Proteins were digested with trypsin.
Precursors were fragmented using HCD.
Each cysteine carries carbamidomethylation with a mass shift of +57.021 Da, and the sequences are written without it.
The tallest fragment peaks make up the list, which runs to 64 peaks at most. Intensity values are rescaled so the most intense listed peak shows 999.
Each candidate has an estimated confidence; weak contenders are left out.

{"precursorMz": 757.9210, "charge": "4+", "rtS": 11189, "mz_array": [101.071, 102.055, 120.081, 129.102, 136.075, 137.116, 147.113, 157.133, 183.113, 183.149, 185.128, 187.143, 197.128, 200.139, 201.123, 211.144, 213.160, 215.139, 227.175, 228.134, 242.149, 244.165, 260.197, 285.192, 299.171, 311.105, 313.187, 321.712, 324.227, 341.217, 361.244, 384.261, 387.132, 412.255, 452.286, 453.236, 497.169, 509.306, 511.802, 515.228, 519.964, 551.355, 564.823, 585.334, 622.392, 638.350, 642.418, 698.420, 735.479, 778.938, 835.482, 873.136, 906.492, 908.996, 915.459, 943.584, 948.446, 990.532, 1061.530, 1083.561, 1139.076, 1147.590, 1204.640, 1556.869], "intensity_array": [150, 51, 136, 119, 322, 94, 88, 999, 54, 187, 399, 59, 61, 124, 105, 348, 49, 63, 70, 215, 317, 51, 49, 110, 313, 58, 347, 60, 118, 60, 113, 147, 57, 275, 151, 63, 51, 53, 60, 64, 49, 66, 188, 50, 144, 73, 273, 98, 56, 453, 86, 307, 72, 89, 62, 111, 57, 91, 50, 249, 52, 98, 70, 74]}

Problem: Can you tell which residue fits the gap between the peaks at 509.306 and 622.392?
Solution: Taking the difference yields 113.086, in agreement with leucine or isoleucine (L/I), residue mass 113.084.

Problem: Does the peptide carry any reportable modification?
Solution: Yes, the following: oxidation on M13.

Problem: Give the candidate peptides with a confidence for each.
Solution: AIGAVPLIQGEYM[+15.9949]IPCEKVSTLPAITLK
How sure: very strong

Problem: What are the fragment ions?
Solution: Q immonium = 101.071, E immonium = 102.055, y1-H2O = 129.102, Y immonium = 136.075, y1 = 147.113, a2 = 157.133, PL-CO internal = 183.149, b2 = 185.128, TL-CO internal = 187.143, VP internal = 197.128, PL internal = 211.144, TL internal = 215.139, LI internal = 227.175, GAV internal = 228.134, b3 = 242.149, y2 = 260.197, a4 = 285.192, IQG internal = 299.171, YM[+15.9949] internal = 311.105, b4 = 313.187, y6^2 = 321.712, PLI internal = 324.227, IGAV internal = 341.217, y3 = 361.244, a5 = 384.261, PCE internal = 387.132, b5 = 412.255, PLIQ internal = 452.286, GEYM[+15.9949] internal = 497.169, b6 = 509.306, PCEK internal = 515.228, b7 = 622.392, PLIQGE internal = 638.350, y6 = 642.418, b8 = 735.479, y14^2 = 778.938, y15^2 = 835.482, y23^3 = 873.136, y16^2 = 908.996, y9 = 943.584, y17^2 = 990.532, y19^2 = 1083.561, y20-NH3^2 = 1139.076, y20^2 = 1147.590, y14 = 1556.869

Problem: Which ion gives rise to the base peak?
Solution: Ion: a2. m/z: 157.133. Corresponds to the first 2 residues (AI), charge 1+, minus CO.